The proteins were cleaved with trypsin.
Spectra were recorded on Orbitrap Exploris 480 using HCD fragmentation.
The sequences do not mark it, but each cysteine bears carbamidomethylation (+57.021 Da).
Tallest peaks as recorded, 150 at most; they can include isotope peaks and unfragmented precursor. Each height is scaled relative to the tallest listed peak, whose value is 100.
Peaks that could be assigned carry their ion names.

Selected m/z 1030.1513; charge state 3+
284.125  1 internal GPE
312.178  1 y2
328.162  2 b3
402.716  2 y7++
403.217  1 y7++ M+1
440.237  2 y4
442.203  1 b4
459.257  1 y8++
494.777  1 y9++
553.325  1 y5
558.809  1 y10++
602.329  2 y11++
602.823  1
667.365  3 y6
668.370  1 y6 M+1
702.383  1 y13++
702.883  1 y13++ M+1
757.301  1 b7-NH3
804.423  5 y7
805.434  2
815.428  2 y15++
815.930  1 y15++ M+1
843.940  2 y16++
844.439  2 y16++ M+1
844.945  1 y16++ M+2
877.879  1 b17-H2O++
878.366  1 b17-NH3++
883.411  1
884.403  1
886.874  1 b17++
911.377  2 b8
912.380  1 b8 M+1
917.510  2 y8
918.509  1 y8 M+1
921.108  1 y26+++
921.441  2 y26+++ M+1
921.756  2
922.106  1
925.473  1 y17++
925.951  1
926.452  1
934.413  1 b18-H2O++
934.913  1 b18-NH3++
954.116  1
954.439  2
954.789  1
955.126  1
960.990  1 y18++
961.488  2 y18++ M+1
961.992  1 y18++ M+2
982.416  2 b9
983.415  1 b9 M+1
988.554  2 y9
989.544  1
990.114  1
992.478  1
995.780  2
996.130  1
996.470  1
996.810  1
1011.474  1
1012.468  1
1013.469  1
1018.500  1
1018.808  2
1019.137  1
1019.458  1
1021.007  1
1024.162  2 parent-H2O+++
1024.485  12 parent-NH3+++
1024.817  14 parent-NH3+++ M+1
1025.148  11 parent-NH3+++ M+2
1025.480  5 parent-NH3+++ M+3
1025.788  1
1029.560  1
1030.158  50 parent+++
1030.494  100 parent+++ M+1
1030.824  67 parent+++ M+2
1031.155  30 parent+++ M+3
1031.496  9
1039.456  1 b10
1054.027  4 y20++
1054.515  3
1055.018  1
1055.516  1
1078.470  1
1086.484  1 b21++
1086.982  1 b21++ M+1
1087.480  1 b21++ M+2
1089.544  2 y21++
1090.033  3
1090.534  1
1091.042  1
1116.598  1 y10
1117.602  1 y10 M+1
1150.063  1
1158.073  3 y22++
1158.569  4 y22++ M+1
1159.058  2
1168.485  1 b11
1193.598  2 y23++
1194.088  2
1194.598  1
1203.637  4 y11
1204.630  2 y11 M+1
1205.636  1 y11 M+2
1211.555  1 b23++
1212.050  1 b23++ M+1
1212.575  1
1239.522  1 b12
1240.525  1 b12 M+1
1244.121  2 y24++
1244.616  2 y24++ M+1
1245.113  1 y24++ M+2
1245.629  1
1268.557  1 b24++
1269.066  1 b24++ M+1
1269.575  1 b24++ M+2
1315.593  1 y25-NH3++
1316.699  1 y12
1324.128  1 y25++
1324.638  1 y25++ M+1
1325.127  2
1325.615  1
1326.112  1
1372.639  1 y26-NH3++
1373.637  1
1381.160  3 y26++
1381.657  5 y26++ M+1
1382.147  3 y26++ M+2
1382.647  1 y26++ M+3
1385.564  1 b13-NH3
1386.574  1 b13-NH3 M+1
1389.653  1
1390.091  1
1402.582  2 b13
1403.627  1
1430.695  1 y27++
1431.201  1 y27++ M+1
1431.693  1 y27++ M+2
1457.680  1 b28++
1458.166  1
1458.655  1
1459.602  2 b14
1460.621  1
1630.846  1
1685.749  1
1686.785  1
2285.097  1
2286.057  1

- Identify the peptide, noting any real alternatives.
  #1 NNVNCTAHAGEAYGPESISQAIHNLGAHR (99%)